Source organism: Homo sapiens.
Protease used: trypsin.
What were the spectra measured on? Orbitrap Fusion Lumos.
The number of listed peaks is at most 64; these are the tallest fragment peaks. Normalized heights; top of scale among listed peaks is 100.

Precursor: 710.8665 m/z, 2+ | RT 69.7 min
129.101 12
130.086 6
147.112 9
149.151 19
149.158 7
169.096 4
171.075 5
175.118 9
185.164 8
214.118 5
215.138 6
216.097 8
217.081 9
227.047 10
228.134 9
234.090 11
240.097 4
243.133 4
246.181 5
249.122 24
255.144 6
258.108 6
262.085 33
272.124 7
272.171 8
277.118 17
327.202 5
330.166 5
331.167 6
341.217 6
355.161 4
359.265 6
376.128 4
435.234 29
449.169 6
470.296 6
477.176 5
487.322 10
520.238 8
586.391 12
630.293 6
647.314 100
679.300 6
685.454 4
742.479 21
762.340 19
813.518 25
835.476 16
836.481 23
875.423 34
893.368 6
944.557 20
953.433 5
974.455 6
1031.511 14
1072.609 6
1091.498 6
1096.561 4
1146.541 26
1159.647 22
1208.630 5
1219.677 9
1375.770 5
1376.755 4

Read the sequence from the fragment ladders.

Precursor record: m/z 710.8665 | charge 2+ | neutral mass 1419.718 Da.

y ladder, read from the C-terminal end, beginning with water plus a proton (19.018):
y1 147.112: +128.094 = K
y2 246.181: +99.069 = V
y3 359.265: +113.084 = L/I
y4 487.322: +128.057 = Q
y5 586.391: +99.069 = V
y6 685.454: +99.063 = V
y7 742.479: +57.025 = G
y8 813.518: +71.039 = A
y9 944.557: +131.039 = M
y10 1072.609: +128.052 = Q
y11 1159.647: +87.038 = S
From the final y ion to the whole peptide (MH+): 261.08 = tentatively C(+57.02) + T, or M(+15.99) + N, order unknown

Beginning at a proton (1.007), read the b ions from the N-terminus:
b2 262.085: +261.078 = tentatively C(+57.02) + T, or M(+15.99) + N, order unknown
b4 477.176: +215.091 = tentatively N + T, or Q + S, order unknown

These singly charged ions give only part of the sequence: <gap 261.078>SQMAGVVQLVK. L is written for L/I.

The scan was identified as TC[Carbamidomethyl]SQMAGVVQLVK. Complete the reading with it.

TC[Carbamidomethyl] weighs 261.078, for the gap of 261.078.
Peptide mass: 1419.721 Da (calculated).

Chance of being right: 99%
Peak identities: 129.101 (y1-H2O), 130.086 (y1-NH3), 147.112 (y1), 228.134 (internal-AGV), 234.090 (a2), 246.181 (y2), 262.085 (b2), 327.202 (internal-VVQ), 341.217 (internal-VQL), 359.265 (y3), 376.128 (internal-C[Carbamidomethyl]SQ), 470.296 (y4-NH3), 477.176 (b4), 487.322 (y4), 586.391 (y5), 685.454 (y6), 742.479 (y7), 813.518 (y8), 944.557 (y9), 1072.609 (y10), 1159.647 (y11)
Further peaks fit a co-eluting peptide: FEDGVLDPDYPR (2+, m/z 711.83): 175.118 (y1), 272.171 (y2), 277.118 (b2), 435.234 (y3), 647.314 (y5), 762.340 (y6), 875.423 (y7), 1031.511 (y9), 1146.541 (y10)